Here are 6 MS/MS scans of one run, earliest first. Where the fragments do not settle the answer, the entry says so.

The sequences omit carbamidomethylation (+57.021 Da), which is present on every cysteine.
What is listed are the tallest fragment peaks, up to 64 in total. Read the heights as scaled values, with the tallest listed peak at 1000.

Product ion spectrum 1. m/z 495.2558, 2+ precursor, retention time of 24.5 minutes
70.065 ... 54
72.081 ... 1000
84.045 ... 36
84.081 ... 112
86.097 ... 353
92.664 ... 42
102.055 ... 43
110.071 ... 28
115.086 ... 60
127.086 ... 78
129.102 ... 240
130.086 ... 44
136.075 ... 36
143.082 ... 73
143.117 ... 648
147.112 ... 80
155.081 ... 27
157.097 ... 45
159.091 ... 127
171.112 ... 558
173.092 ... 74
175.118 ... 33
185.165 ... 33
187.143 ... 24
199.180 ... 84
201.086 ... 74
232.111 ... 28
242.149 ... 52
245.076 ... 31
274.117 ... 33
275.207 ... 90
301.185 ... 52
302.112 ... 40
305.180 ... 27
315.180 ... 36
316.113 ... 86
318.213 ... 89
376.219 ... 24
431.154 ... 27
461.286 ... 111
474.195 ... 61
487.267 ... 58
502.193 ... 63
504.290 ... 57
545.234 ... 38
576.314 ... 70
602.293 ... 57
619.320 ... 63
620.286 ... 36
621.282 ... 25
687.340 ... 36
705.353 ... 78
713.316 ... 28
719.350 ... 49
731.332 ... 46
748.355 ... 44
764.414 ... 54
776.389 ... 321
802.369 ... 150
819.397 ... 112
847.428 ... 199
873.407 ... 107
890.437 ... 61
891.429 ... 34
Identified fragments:
147.11  y1
318.21  y2
504.29  y3
619.32  y4
748.36  y5
819.40  y6
890.44  y7
171.11  b2
242.15  b3
129.10  y1-H2O
130.09  y1-NH3
301.19  y2-NH3
487.27  y3-NH3
602.29  y4-NH3
731.33  y5-NH3
802.37  y6-NH3
873.41  y7-NH3
143.12  a2
115.09  internal-AA-CO
143.08  internal-AA
173.09  internal-AE-CO
201.09  internal-AE
245.08  internal-ED
274.12  internal-DW-CO
302.11  internal-DW
316.11  internal-AED
431.15  internal-EDW
502.19  internal-AEDW
72.08  immonium V
84.05  immonium E-H2O
84.08  immonium K-NH3
102.06  immonium E
159.09  immonium W
Call: VAAEDWK(+43.01)K
Chance of being right: 0.90
Precursor error: -0.8 ppm | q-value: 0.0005 | Measured neutral mass: 988.497 Da

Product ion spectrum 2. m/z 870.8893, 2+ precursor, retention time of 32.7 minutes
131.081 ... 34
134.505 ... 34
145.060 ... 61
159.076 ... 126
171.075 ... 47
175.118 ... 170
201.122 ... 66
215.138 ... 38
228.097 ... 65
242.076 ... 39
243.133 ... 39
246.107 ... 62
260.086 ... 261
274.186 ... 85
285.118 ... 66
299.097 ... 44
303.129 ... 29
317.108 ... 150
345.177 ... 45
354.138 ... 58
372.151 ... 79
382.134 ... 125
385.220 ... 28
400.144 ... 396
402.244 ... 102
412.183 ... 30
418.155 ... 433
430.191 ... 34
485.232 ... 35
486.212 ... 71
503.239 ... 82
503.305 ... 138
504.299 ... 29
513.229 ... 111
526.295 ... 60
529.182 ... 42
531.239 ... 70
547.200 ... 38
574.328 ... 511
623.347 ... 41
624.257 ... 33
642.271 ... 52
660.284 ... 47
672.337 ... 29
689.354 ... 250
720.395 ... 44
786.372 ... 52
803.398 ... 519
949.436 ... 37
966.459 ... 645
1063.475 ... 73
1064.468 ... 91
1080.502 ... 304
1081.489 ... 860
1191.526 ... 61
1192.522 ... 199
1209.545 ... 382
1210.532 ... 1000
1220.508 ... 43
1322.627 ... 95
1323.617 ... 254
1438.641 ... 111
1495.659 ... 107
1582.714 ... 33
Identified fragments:
175.12  y1
274.19  y2
402.24  y3
574.33  y5
689.35  y6
803.40  y7
966.46  y8
1081.49  y9
1210.53  y10
1323.62  y11
1438.64  y12
1495.66  y13
159.08  b2
246.11  b3
303.13  b4
418.16  b5
531.24  b6
660.28  b7
385.22  y3-NH3
786.37  y7-NH3
949.44  y8-NH3
1063.48  y9-H2O
1064.47  y9-NH3
1192.52  y10-H2O
228.10  b3-H2O
285.12  b4-H2O
400.14  b5-H2O
513.23  b6-H2O
642.27  b7-H2O
131.08  a2
145.06  internal-GS
215.14  internal-IE-CO
242.08  internal-SGD-H2O
243.13  internal-IE
260.09  internal-SGD
317.11  internal-GSGD
Call: TGSGDIEN(+0.98)YNDATQVR
Chance of being right: 0.99
Precursor error: +2.4 ppm | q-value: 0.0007 | Measured neutral mass: 1739.764 Da

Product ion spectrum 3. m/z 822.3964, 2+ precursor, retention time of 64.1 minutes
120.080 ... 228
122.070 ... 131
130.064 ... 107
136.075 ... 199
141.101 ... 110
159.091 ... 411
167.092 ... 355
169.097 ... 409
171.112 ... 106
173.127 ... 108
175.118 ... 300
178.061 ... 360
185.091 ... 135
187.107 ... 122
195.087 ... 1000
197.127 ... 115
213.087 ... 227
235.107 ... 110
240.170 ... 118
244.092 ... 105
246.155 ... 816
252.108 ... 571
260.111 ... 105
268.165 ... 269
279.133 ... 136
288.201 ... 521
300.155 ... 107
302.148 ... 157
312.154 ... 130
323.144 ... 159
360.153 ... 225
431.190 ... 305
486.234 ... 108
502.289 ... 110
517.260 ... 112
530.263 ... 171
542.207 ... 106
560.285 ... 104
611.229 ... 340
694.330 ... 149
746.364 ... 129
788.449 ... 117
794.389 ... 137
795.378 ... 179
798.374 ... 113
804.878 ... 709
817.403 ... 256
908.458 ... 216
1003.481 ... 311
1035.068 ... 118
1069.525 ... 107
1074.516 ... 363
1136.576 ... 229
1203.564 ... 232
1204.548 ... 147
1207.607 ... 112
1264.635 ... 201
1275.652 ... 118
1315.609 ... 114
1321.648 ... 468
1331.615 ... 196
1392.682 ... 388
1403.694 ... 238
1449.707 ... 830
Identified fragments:
175.12  y1
246.16  y2
694.33  y5
795.38  y6
908.46  y7
1136.58  y9
1207.61  y10
1264.64  y11
1321.65  y12
1392.68  y13
1449.71  y14
195.09  b2
252.11  b3
323.14  b4
167.09  a2
244.09  internal-GAS(+27.99)
300.16  internal-AS(+27.99)I
120.08  immonium F
159.09  immonium W
Call: GHGAGGAS(+27.99)ILTFWDAR
Chance of being right: 0.90
Precursor error: -4.2 ppm | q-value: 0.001 | Measured neutral mass: 1642.778 Da

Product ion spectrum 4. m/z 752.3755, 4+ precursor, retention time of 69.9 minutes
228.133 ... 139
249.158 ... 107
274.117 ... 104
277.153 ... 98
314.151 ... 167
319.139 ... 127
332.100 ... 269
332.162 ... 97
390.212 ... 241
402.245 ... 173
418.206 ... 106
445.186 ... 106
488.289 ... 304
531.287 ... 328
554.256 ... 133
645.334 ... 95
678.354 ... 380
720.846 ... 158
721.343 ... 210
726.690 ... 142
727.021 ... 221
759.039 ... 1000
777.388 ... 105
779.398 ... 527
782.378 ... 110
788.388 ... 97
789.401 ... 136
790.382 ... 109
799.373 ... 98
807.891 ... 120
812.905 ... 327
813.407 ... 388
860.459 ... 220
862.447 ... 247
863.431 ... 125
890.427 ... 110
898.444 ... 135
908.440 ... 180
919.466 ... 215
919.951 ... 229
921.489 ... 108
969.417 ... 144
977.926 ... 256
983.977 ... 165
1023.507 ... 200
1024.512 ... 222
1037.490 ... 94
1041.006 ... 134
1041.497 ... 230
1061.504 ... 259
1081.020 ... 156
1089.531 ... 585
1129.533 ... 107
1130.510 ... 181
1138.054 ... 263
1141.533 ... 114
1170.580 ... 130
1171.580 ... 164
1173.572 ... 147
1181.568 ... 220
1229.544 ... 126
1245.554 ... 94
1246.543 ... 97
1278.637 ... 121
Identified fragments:
720.85  y10 2+
777.39  y11 2+
812.91  y12 2+
862.45  y13 2+
919.47  y14 2+
983.98  y15 2+
1041.01  y16 2+
1089.53  y17 2+
726.69  y17 3+
1138.05  y18 2+
759.04  y18 3+
1181.57  y19 2+
319.14  b4
418.21  b5
645.33  b7
1171.58  y8-H2O
1081.02  y17-NH3 2+
1129.53  y18-NH3 2+
390.21  a5
554.26  internal-PNENV
721.34  y10 2+ 13C
727.02  y17 3+ 13C
813.41  y12 2+ 13C
Call: GFGGVQVSPPNENVAIHNPFRPW(+15.99)WER
Chance of being right: 0.15
Next best: GFGGVQVSPPNENVAIHNPFRPWW(+15.99)ER (confidence 0.15)
Measured neutral mass: 3005.473 Da

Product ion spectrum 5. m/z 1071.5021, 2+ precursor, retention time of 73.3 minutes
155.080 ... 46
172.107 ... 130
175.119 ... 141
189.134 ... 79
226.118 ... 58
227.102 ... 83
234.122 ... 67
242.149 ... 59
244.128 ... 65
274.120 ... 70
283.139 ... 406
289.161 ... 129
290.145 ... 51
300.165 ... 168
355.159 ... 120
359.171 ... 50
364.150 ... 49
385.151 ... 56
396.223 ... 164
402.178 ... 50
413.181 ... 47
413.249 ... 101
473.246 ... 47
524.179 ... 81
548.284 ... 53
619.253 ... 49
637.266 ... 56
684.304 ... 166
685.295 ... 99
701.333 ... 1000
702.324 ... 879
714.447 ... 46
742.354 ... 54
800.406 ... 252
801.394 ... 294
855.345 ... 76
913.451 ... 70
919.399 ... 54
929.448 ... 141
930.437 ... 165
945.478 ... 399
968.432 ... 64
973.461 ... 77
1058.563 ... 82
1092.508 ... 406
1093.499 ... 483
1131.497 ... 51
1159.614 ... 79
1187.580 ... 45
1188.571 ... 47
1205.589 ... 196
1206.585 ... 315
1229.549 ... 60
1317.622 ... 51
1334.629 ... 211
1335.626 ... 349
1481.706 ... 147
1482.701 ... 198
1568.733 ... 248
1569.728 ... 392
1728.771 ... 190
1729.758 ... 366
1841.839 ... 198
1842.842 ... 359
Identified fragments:
175.12  y1
290.15  y2
702.32  y5
801.39  y6
930.44  y7
1093.50  y8
1206.59  y9
1335.63  y10
1482.70  y11
1569.73  y12
1729.76  y13
1842.84  y14
300.17  b2
413.25  b3
684.30  y5-H2O
685.30  y5-NH3
1188.57  y9-H2O
1317.62  y10-H2O
283.14  b2-NH3
396.22  b3-NH3
919.40  b7-NH3
242.15  internal-QL
364.15  internal-SFE
413.18  internal-PWE
524.18  internal-CSFE
Call: K(+43.01)QLCSFEIYEVPWEDR
Chance of being right: 0.65
Next best: (+43.01)-KQLCSFEIYEVPWEDR (confidence 0.25)
Measured neutral mass: 2140.990 Da

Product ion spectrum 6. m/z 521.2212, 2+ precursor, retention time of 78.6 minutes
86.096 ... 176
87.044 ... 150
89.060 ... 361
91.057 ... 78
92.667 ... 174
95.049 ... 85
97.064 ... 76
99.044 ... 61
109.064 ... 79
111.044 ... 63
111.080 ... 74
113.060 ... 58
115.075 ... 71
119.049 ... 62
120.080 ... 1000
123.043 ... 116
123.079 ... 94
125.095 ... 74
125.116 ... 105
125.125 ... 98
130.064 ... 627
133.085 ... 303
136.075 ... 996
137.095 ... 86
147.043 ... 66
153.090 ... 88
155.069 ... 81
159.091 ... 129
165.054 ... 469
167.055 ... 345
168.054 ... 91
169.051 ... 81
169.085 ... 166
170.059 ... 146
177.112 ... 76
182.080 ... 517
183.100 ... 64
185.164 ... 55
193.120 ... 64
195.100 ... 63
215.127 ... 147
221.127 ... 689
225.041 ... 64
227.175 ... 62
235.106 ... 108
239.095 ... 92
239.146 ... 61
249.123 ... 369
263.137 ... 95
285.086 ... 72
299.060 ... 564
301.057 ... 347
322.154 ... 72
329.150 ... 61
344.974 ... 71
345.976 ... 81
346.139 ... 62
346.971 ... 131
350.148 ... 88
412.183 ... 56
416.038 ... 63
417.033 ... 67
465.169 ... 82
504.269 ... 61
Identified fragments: none made
Call: no confident match
Measured neutral mass: 1040.428 Da

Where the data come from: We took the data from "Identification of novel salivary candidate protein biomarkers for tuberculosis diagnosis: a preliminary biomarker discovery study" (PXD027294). The biological material was derived from Homo sapiens. Sample conditions: material: saliva. The digesting enzyme was trypsin. The instrument in this experiment was Q Exactive; ions were fragmented by HCD.